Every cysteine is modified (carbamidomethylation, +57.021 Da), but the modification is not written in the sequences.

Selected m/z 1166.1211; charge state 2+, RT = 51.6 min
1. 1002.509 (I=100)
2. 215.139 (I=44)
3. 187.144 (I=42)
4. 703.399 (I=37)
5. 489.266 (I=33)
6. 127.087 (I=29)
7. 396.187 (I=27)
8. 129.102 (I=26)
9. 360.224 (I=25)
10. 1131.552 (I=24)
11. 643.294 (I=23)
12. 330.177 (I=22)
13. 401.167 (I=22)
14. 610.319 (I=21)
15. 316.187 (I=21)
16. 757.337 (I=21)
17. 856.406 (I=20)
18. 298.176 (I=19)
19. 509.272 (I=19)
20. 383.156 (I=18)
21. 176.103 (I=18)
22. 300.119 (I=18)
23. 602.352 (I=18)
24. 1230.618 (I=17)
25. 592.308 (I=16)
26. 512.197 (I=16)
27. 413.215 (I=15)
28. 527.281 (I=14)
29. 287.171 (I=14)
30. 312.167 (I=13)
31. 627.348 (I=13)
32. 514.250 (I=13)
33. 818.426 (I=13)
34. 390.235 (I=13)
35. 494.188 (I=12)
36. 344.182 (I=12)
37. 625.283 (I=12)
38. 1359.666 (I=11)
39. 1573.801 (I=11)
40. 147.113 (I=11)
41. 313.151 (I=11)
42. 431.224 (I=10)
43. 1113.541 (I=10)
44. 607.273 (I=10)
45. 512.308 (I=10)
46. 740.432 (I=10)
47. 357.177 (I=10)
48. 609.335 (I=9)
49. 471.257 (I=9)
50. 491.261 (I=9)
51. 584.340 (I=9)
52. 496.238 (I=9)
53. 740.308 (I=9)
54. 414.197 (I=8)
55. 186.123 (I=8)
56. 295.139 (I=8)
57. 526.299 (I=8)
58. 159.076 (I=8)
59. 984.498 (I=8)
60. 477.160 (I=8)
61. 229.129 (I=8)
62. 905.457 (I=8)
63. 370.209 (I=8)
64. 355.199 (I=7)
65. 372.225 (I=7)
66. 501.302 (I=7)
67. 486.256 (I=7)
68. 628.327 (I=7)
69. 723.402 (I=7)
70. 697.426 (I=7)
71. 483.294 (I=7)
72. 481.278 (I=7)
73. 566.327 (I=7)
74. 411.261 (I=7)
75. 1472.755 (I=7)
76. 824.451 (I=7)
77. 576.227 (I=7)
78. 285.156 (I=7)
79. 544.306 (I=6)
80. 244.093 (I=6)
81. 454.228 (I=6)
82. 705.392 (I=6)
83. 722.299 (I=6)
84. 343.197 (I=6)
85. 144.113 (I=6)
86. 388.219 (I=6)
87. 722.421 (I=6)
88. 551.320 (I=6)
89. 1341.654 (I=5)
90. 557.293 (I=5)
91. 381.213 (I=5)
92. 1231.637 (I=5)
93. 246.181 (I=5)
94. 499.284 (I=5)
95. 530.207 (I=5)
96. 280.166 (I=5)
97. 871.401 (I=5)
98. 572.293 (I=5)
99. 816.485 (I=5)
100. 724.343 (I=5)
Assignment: TLTGK(+43.01)TITLEVEPSDTIENVK (confident)
PTMs: carbamylation on K5
Precursor mass error: +2.6 ppm
Share of listed intensity explained: 58%
Cleavages seen: 17 of 20
Precursor neutral mass: 2330.228 Da
Peak assignments: [(147.113, "y1"), (246.181, "y2"), (360.224, "y3"), (489.266, "y4"), (602.352, "y5"), (703.399, "y6"), (818.426, "y7"), (905.457, "y8"), (1002.509, "y9"), (1131.552, "y10"), (1230.618, "y11"), (1359.666, "y12"), (1472.755, "y13"), (1573.801, "y14"), (215.139, "b2"), (316.187, "b3"), (544.306, "b5"), (129.102, "y1-H2O"), (343.197, "y3-NH3"), (471.257, "y4-H2O"), (584.340, "y5-H2O"), (984.498, "y9-H2O"), (1113.541, "y10-H2O"), (1341.654, "y12-H2O"), (298.176, "b3-H2O"), (355.199, "b4-H2O"), (526.299, "b5-H2O"), (527.281, "b5-NH3"), (627.348, "b6-H2O"), (628.327, "b6-NH3"), (740.432, "b7-H2O"), (187.144, "a2"), (159.076, "int TG"), (229.129, "int GK(+43.01)"), (244.093, "int EN"), (300.119, "int PSD"), (312.167, "int TGK(+43.01)-H2O"), (330.177, "int TGK(+43.01)"), (344.182, "int TLE"), (357.177, "int IEN"), (401.167, "int PSDT"), (431.224, "int TGK(+43.01)T"), (514.250, "int PSDTI"), (643.294, "int PSDTIE")]

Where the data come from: The origin of the sample is Homo sapiens. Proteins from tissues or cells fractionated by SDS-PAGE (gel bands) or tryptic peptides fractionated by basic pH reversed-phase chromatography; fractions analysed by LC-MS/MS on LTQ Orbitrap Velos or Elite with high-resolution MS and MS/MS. Recorded for this sample: clinical group: histologically normal; time: adult; material: CD4+ T cells; extract: SDS-PAGE gel protein fractionation; method: gel fractionation, LTQ Orbitrap Velos; fraction: 08. The proteins underwent trypsin digestion. How were the ions fragmented? By HCD.